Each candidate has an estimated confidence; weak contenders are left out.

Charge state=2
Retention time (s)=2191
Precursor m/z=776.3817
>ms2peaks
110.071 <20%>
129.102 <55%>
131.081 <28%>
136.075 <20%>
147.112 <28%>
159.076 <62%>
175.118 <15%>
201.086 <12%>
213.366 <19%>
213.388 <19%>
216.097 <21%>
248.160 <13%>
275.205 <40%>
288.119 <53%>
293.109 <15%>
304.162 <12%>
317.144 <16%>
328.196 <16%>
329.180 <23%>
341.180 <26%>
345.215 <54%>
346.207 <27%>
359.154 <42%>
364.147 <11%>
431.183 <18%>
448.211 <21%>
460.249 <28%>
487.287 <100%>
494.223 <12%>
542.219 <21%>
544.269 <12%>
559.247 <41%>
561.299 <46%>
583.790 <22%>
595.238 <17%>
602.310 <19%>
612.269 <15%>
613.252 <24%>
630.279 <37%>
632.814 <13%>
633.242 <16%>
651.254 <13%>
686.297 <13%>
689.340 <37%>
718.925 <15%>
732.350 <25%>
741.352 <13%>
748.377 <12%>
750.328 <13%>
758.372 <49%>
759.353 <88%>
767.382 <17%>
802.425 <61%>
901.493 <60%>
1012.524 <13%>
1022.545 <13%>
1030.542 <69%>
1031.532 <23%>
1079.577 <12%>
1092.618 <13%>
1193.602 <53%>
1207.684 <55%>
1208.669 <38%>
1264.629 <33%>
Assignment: SAEAYEVLSDPDKK [secure]
Modified residues: none | Precursor error: +1.6 ppm | Intensity explained: 49% | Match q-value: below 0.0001
Assigned peaks: 129.10 = y1-H2O; 131.08 = a2; 136.08 = imm(Y); 147.11 = y1; 159.08 = b2; 201.09 = internal-AE; 275.21 = y2; 288.12 = b3; 293.11 = internal-YE; 341.18 = internal-PDK; 359.15 = b4; 364.15 = internal-EAY; 487.29 = y4; 602.31 = y5; 632.81 = y11^2; 633.24 = b6-H2O; 651.25 = b6; 689.34 = y6; 750.33 = b7; 767.38 = prec-H2O^2; 802.43 = y7; 901.49 = y8; 1012.52 = y9-H2O; 1030.54 = y9; 1193.60 = y10; 1264.63 = y11

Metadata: The biological source of the sample is Maribacter sp. MAR_2009_72. Sample conditions: strain: MAR_2009_72 (DSM 29384); material: cells; medium: HaHa_100V with 0.3 g/L casamino acids; treatment: galactose; dose: 2 g/L; time: harvest at OD600 0.25. Enzyme: trypsin. Instrument: Q Exactive HF (fragmentation by HCD).